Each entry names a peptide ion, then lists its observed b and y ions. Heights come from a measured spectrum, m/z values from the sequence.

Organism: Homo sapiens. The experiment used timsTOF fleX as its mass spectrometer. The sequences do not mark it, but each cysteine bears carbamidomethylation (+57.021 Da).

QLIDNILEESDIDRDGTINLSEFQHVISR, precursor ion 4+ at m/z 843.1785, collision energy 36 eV
• 262.151   75 [y2]
• 355.234   54 [b3]
• 443.748   10 [y7^2+]
• 470.261   43 [b4]
• 551.786   58 [y9^2+]
• 611.362   69 [y5]
• 697.388   68 [b6]
• 721.891   94 [y12^2+]
• 772.415   47 [y13^2+]
• 810.472   13 [b7]
• 936.490   100 [y16^2+]
• 939.515   49 [b8]
• 1015.532   60 [y8]
• 1102.564   32 [y9]
• 1108.059   81 [y19^2+]
• 1242.609   64 [b22^2+]
• 1270.616   45 [b11]
• 1337.159   67 [y23^2+]

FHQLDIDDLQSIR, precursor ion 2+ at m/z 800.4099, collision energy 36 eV
• 285.135   68 [b2]
• 375.235   49 [y3]
• 413.193   95 [b3]
• 503.294   61 [y4]
• 526.277   61 [b4]
• 616.378   65 [y5]
• 641.304   100 [b5]
• 731.405   21 [y6]
• 754.388   44 [b6]
• 846.432   76 [y7]
• 869.415   16 [b7]
• 959.516   36 [y8]
• 984.442   21 [b8]
• 1074.543   47 [y9]
• 1097.526   44 [b9]
• 1187.627   46 [y10]
• 1312.617   30 [b11]
• 1315.685   36 [y11]

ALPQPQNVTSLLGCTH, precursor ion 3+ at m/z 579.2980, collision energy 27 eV
• 257.124   4 [y2]
• 282.181   17 [b3]
• 294.134   21 [y5^2+]
• 394.192   26 [y7^2+]
• 410.240   27 [b4]
• 417.155   35 [y3]
• 444.716   31 [y8^2+]
• 474.177   40 [y4]
• 507.293   19 [b5]
• 551.271   26 [y10^2+]
• 587.261   100 [y5]
• 615.301   28 [y11^2+]
• 635.351   22 [b6]
• 663.827   55 [y12^2+]
• 700.345   34 [y6]
• 727.856   28 [y13^2+]
• 749.394   66 [b7]
• 776.383   24 [y14^2+]
• 787.377   41 [y7]
• 848.462   46 [b8]
• 888.424   38 [y8]
• 949.510   15 [b9]
• 987.493   17 [y9]
• 1036.542   19 [b10]
• 1101.536   5 [y10]
• 1149.626   22 [b11]
• 1326.647   21 [y12]

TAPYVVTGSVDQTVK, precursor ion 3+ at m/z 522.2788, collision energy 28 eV
• 433.208   63 [b4]
• 467.746   57 [y9^2+]
• 475.287   67 [y4]
• 532.277   32 [b5]
• 590.314   47 [y5]
• 631.345   55 [b6]
• 689.383   47 [y6]
• 696.872   43 [y13^2+]
• 776.415   64 [y7]
• 789.414   19 [b8]
• 833.436   8 [y8]
• 934.484   24 [y9]
• 1033.552   100 [y10]
• 1132.621   45 [y11]

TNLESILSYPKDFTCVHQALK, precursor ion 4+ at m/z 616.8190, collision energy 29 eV
• 216.098   61 [b2]
• 329.182   52 [b3]
• 458.225   90 [b4]
• 459.293   42 [y4]
• 552.287   75 [y9^2+]
• 596.352   66 [y5]
• 658.341   32 [b6]
• 673.848   97 [y11^2+]
• 681.351   60 [b12^2+]
• 695.420   42 [y6]
• 722.374   77 [y12^2+]
• 803.906   99 [y13^2+]
• 805.409   45 [b14^2+]
• 847.422   88 [y14^2+]
• 855.451   76 [y7]
• 858.457   50 [b8]
• 903.964   93 [y15^2+]
• 956.498   20 [y8]
• 960.506   52 [y16^2+]
• 1003.488   36 [b17^2+]
• 1004.022   100 [y17^2+]
• 1068.543   68 [y18^2+]
• 1103.567   58 [y9]
• 1218.594   89 [y10]
• 1443.741   40 [y12]

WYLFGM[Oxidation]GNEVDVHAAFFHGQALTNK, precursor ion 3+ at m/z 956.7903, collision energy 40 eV
• 350.150   51 [b2]
• 463.234   67 [b3]
• 610.302   38 [b4]
• 667.324   9 [b5]
• 721.370   83 [y13^2+]
• 770.905   100 [y14^2+]
• 814.359   71 [b6]
• 1015.532   27 [y9]
• 1028.006   34 [y19^2+]
• 1130.034   72 [y21^2+]
• 1203.568   49 [y22^2+]
• 1260.110   76 [y23^2+]
• 1361.629   53 [b24^2+]

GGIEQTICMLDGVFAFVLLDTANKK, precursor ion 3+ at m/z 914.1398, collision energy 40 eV
• 357.177   32 [b4]
• 395.227   44 [y7^2+]
• 451.769   100 [y8^2+]
• 485.235   53 [b5]
• 501.303   31 [y9^2+]
• 561.336   59 [y5]
• 586.283   67 [b6]
• 676.362   32 [y6]
• 683.890   69 [y12^2+]
• 699.367   56 [b7]
• 761.935   73 [y14^2+]
• 789.446   65 [y7]
• 819.448   42 [y15^2+]
• 875.991   46 [y16^2+]
• 902.531   58 [y8]
• 941.511   76 [y17^2+]
• 990.438   42 [b9]
• 1001.599   29 [y9]
• 1021.526   40 [y18^2+]
• 1078.068   38 [y19^2+]
• 1103.522   25 [b10]
• 1128.592   80 [y20^2+]
• 1148.667   46 [y10]
• 1192.621   72 [y21^2+]
• 1219.704   26 [y11]
• 1366.773   23 [y12]

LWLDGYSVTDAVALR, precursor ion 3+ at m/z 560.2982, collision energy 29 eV
• 288.203   44 [y2]
• 300.171   59 [b2]
• 359.240   64 [y3]
• 422.748   44 [y8^2+]
• 458.309   75 [y4]
• 528.282   45 [b4]
• 529.346   83 [y5]
• 585.303   40 [b5]
• 644.373   100 [y6]
• 745.420   55 [y7]
• 748.366   32 [b6]
• 835.398   18 [b7]
• 844.489   29 [y8]
• 931.521   33 [y9]
• 934.467   53 [b8]
• 1035.515   47 [b9]
• 1150.542   42 [b10]
• 1266.632   42 [y12]

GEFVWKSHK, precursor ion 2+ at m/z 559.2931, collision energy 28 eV
• 284.172   24 [y2]
• 334.140   76 [b3]
• 371.204   34 [y3]
• 433.208   15 [b4]
• 499.299   19 [y4]
• 619.287   25 [b5]
• 685.378   100 [y5]
• 747.382   23 [b6]
• 784.446   39 [y6]
• 834.414   24 [b7]
• 931.515   36 [y7]
• 971.473   17 [b8]

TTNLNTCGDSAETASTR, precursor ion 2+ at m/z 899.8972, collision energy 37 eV
• 276.167   17 [y2]
• 317.146   19 [b3]
• 363.199   63 [y3]
• 430.230   80 [b4]
• 434.236   33 [y4]
• 535.283   100 [y5]
• 544.273   60 [b5]
• 645.320   93 [b6]
• 664.326   51 [y6]
• 735.363   32 [y7]
• 805.351   28 [b7]
• 822.395   49 [y8]
• 862.372   9 [b8]
• 937.422   57 [y9]
• 977.399   43 [b9]
• 994.444   47 [y10]
• 1064.431   24 [b10]
• 1135.468   14 [b11]
• 1154.474   69 [y11]
• 1255.522   47 [y12]
• 1264.511   25 [b12]
• 1365.559   11 [b13]
• 1369.565   35 [y13]
• 1436.596   5 [b14]
• 1482.649   16 [y14]
• 1596.692   13 [y15]
• 1624.676   7 [b16]

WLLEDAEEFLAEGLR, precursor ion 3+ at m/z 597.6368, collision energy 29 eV
• 288.203   45 [y2]
• 345.224   36 [y3]
• 403.232   38 [y7^2+]
• 413.255   48 [b3]
• 474.267   59 [y4]
• 532.275   44 [y9^2+]
• 542.297   18 [b4]
• 545.304   82 [y5]
• 625.307   35 [y11^2+]
• 657.324   74 [b5]
• 658.388   100 [y6]
• 728.361   17 [b6]
• 805.457   75 [y7]
• 857.404   45 [b7]
• 934.499   54 [y8]
• 986.447   57 [b8]
• 1133.515   9 [b9]
• 1317.636   19 [b11]

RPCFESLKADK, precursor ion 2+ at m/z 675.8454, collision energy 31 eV
• 262.140   41 [y2]
• 333.177   72 [y3]
• 461.272   100 [y4]
• 561.260   62 [b4]
• 661.388   66 [y6]
• 690.303   23 [b5]
• 777.335   60 [b6]
• 890.419   89 [b7]
• 1018.514   68 [b8]
• 1089.551   58 [b9]
• 1204.578   21 [b10]

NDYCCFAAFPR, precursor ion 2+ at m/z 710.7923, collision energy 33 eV
• 272.172   9 [y2]
• 393.140   100 [b3]
• 419.240   52 [y3]
• 490.277   94 [y4]
• 561.314   70 [y5]
• 708.383   39 [y6]
• 713.202   9 [b5]
• 860.270   43 [b6]
• 868.413   97 [y7]
• 931.307   75 [b7]
• 1002.344   21 [b8]
• 1028.444   68 [y8]
• 1149.413   52 [b9]
• 1191.507   75 [y9]